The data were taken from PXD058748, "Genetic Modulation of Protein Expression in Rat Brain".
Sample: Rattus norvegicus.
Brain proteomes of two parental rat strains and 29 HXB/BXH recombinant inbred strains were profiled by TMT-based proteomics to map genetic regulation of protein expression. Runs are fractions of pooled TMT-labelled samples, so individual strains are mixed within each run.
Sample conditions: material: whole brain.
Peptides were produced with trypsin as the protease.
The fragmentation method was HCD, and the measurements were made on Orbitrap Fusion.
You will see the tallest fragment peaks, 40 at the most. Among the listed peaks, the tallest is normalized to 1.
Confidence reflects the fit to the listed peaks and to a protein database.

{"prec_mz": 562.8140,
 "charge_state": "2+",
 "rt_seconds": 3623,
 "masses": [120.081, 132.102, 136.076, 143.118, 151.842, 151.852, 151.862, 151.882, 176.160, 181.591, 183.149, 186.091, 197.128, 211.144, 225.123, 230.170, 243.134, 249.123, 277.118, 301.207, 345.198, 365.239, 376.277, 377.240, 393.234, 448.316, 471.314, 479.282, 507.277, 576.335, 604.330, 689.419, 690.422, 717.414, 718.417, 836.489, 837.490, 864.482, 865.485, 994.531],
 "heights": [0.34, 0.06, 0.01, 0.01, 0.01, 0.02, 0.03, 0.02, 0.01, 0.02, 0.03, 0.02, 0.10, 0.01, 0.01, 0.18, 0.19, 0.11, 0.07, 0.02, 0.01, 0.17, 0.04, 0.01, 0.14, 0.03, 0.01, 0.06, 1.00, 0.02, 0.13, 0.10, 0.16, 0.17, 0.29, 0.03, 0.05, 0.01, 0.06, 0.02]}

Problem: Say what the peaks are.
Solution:
- y1, 132.102
- b1, 393.234
- b2, 507.277
- b3, 604.330
- b4, 717.414
- b5, 864.482
- y2-H2O, 243.134
- a1, 365.239
- a2, 479.282
- a3, 576.335
- a4, 689.419
- a5, 836.489
- internal PL-CO, 183.149
- internal PL, 211.144
- internal FE-CO, 249.123
- internal FE, 277.118
- imm. F, 120.081
- imm. Y, 136.076
- whole tag, 230.170

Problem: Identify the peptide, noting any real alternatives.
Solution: [TMT6plex]-YNPLFEL
Est. probability: 98%

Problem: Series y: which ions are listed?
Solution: y1.

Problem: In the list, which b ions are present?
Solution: b1, b2, b3, b4 and b5.

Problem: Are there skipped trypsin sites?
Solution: No, none.